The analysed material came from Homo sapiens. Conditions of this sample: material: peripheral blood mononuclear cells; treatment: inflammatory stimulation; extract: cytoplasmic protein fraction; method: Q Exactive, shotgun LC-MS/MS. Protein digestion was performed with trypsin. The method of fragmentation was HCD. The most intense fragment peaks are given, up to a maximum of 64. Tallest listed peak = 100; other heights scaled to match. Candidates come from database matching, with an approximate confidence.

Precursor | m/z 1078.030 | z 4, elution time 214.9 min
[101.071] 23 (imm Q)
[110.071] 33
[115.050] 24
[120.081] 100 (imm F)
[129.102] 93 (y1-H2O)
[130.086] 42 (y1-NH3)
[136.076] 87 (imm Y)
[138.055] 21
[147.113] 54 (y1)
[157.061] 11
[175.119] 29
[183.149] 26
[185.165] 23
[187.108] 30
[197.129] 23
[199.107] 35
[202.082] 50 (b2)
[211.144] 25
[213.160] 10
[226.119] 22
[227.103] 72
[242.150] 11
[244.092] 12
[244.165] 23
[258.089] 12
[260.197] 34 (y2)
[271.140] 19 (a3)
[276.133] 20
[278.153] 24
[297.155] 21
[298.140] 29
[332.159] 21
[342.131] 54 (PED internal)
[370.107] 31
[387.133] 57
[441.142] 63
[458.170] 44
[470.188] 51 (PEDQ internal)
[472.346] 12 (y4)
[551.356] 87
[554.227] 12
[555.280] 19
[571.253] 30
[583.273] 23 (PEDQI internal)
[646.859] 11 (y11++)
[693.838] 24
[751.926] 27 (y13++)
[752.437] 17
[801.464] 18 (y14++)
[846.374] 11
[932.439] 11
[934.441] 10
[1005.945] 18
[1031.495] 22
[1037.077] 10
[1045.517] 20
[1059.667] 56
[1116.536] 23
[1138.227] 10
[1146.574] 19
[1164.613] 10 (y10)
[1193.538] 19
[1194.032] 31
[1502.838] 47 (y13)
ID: SNPEDQILYQTERYNEETFGYEVPIKEEGDYVLVLK picked at isotope +1
Confidence: about even